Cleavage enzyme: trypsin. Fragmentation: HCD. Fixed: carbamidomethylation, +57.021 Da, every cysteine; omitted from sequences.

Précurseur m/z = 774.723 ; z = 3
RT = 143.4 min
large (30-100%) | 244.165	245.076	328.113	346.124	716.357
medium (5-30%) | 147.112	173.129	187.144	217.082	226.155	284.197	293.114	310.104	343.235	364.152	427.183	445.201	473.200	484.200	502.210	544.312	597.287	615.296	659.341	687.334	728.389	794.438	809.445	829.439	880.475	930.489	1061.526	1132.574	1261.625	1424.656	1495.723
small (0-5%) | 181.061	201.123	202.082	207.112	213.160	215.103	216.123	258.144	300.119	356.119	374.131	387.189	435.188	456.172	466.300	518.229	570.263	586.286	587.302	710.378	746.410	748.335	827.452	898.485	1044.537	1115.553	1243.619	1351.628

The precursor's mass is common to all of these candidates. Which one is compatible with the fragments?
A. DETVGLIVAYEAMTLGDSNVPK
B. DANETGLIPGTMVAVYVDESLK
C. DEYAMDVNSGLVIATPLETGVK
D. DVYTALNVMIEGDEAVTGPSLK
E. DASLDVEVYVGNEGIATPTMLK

Select A (DETVGLIVAYEAMTLGDSNVPK). Matching b and y ions: 21 for A, 1 for B, 2 for C, 2 for D and 3 for E.

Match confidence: 0.99
Marked peaks:
- y1, 147.112
- y2, 244.165
- y3, 343.235
- y5, 544.312
- y6, 659.341
- y7, 716.357
- y8, 829.439
- y9, 930.489
- y10, 1061.526
- y11, 1132.574
- y13, 1424.656
- y14, 1495.723
- b2, 245.076
- b3, 346.124
- b4, 445.201
- b5, 502.210
- b6, 615.296
- b7, 728.389
- b8, 827.452
- b9, 898.485
- b12, 1261.625
- y2-H2O, 226.155
- y11-NH3, 1115.553
- b3-H2O, 328.113
- b4-H2O, 427.183
- b5-H2O, 484.200
- b6-H2O, 597.287
- b7-H2O, 710.378
- b8-H2O, 809.445
- b9-H2O, 880.475
- b12-H2O, 1243.619
- a2, 217.082
- a6, 587.302
- int. TV-CO, 173.129
- int. TV, 201.123
- int. SN, 202.082
- int. IV, 213.160
- int. TVG, 258.144
- int. GLI, 284.197
- int. YE, 293.114
- int. AYE, 364.152
- int. GDSN, 374.131
- int. ETVG, 387.189
- int. AYEA, 435.188